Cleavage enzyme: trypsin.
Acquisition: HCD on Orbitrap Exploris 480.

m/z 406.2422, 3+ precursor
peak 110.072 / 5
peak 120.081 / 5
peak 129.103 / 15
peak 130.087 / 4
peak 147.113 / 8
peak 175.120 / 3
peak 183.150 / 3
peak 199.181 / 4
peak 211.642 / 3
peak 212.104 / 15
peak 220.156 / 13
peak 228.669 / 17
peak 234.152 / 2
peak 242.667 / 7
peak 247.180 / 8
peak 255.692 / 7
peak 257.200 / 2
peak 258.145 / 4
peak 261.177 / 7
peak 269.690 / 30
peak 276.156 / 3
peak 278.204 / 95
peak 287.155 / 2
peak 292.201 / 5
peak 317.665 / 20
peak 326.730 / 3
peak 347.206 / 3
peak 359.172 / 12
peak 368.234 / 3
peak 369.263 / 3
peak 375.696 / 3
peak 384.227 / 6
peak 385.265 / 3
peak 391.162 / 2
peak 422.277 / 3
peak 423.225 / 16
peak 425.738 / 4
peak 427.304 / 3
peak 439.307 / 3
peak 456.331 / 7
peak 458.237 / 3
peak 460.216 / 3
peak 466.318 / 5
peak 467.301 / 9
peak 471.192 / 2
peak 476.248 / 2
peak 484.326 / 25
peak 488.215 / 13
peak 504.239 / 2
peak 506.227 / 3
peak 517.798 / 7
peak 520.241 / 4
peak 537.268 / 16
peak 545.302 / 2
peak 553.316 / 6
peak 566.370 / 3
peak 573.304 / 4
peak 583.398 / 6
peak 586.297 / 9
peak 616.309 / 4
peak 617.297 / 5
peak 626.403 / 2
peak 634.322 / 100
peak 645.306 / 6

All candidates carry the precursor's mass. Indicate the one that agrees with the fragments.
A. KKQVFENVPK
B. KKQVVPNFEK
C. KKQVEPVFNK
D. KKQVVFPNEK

B, KKQVVPNFEK. b and y ion matches: 5 for A, 12 for B, 5 for C and 10 for D.

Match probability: 99%
Ion assignments:
immonium F	120.081
b2^2+	129.103
y1-NH3	130.087
y1	147.113
int PN	212.104
b4-NH3^2+	234.152
b4^2+	242.667
b2	257.200
y2-H2O	258.145
y2	276.156
b5^2+	292.201
y5^2+	317.665
int PNF	359.172
b3-NH3	368.234
int NFE	391.162
y3	423.225
a4	456.331
b4-H2O	466.318
b4-NH3	467.301
b4	484.326
int PNFE	488.215
y4-NH3	520.241
y4	537.268
b5-NH3	566.370
b5	583.398
y5-H2O	616.309
y5-NH3	617.297
y5	634.322